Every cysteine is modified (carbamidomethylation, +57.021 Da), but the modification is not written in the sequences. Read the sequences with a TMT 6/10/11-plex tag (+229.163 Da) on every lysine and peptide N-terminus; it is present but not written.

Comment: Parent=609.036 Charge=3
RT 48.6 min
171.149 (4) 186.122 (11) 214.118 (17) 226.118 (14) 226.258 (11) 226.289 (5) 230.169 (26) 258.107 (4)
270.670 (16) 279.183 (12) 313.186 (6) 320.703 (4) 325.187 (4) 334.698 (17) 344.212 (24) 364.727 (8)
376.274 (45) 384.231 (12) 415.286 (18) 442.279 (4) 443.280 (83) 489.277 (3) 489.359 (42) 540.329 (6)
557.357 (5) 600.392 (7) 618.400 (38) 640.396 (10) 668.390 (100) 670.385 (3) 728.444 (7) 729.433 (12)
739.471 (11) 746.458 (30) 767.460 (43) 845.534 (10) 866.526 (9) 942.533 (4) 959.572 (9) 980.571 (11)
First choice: NVPQVVNVQELK
Reliability: secure
Mods: only the fixed ones; Theoretical neutral mass: 1824.0875 Da; Bond coverage: 11 of 11; Protein match: Nuclear pore complex protein Nup214 (NUP214, P35658); Residues whose order the peaks leave open: none
Marked peaks:
- b4, 668.39
- b2, 443.28
- y1, 376.27
- b5, 767.46
- y2, 489.36
- y3, 618.40
- y4, 746.46
- intact tag, 230.17
- b1, 344.21
- a2, 415.29
- int VN, 214.12
- int PQ, 226.12
- y4-NH3, 729.43
- b7, 980.57
- int VN-CO, 186.12
- y5, 845.53
- a4, 640.40
- b6, 866.53
- y6, 959.57
- y4-H2O 2+, 364.73
- y3-H2O, 600.39
- y4-H2O, 728.44
- b3, 540.33
- int VVN, 313.19
- int QE, 258.11
- int VPQ, 325.19

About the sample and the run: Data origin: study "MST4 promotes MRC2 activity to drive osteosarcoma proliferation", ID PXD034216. The origin of the sample is Homo sapiens. Sample conditions: strain: SaOS-2; material: osteosarcoma cells; tmt mix: MST4 overexpression and empty vector control, three replicates each. Proteins were proteolysed with trypsin. The instrument was Orbitrap Fusion, and the fragmentation method was HCD.